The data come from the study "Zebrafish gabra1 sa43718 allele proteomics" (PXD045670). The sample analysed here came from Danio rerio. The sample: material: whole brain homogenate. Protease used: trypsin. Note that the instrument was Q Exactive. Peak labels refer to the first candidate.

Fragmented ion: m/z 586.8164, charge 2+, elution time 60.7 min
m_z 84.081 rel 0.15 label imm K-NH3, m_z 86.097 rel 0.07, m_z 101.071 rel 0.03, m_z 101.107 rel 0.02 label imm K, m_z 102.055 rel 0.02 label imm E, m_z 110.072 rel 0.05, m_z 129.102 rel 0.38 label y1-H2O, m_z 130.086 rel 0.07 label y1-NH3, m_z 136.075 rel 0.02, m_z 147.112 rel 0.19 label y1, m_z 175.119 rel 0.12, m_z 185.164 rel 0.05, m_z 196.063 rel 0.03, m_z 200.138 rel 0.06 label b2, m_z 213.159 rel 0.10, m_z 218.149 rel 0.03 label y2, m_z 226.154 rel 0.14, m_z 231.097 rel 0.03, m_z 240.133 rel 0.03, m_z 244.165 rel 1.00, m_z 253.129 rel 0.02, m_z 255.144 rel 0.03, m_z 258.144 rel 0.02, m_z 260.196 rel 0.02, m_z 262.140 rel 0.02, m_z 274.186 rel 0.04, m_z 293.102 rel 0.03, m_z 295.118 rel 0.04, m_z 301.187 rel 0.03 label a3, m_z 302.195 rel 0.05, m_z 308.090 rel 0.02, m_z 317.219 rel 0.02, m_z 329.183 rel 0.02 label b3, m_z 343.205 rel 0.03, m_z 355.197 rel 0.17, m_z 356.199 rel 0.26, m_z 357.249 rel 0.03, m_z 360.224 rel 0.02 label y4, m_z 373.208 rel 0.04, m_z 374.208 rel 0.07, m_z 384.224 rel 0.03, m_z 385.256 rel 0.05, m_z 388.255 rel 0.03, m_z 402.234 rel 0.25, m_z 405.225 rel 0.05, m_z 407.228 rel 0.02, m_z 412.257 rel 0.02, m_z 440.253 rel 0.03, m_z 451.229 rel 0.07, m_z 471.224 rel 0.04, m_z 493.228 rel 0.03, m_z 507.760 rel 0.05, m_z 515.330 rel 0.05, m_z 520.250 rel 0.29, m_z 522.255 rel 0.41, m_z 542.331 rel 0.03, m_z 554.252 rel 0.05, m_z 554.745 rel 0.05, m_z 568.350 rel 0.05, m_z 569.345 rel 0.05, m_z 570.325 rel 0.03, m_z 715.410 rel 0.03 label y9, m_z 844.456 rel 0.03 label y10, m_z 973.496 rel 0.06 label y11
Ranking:
- AKEEAAAAAAAAK - fairly confident
Formula: C49H85N15O18 | Calculated monoisotopic mass: 1171.6197 Da | Bonds covered: 6 of 12 | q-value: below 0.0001 | Source protein: Pdgfa associated protein 1 (pdap1b, Q7ZV53) | Location: 158-170 | Protein's organism: Danio rerio | Measured neutral mass: 1171.618 Da | Order not fixed by the main ion series: A1-K2